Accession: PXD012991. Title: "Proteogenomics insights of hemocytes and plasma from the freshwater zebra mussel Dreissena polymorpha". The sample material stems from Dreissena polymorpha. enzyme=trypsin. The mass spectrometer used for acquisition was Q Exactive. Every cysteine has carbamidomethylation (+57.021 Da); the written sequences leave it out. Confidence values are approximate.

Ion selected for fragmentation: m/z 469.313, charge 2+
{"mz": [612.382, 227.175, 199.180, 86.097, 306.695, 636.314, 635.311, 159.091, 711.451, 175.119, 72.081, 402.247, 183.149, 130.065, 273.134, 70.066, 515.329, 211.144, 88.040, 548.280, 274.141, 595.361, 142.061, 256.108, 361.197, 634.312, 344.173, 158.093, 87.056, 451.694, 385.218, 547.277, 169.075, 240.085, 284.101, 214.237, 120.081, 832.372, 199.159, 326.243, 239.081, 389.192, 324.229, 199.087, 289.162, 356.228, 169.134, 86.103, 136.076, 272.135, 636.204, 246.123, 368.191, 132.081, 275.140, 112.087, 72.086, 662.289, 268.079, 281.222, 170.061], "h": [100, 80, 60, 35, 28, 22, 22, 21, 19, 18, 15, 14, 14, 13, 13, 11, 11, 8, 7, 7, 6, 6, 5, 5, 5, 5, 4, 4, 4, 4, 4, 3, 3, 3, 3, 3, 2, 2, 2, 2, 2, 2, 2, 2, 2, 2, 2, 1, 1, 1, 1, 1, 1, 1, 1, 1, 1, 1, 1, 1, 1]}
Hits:
#1 LLVPILNR, probability 0.99
Formula: C44H80N12O10 | Calculated mass: 936.6120 Da | Bond coverage: 6 of 7 | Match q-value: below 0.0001 | Source protein: Thioredoxin domain-containing protein (DPMN_183120, A0A9D4DIH0) | Residues: 317-324 | Residues the ladder does not order: none
Fragment ions:
ion	m/z
imm(P)	70.07
imm(V)	72.08
imm(L/I)	86.10
imm(N)	87.06
imm(R-NH3)	112.09
y1-NH3	158.09
y1	175.12
int. PI-CO	183.15
a2	199.18
int. PI	211.14
b2	227.18
y2-NH3	272.14
y2	289.16
y5^2	306.70
int. PIL	324.23
b3	326.24
y6^2	356.23
y3-NH3	385.22
y3	402.25
y4	515.33
y5-NH3	595.36
y5	612.38
y6	711.45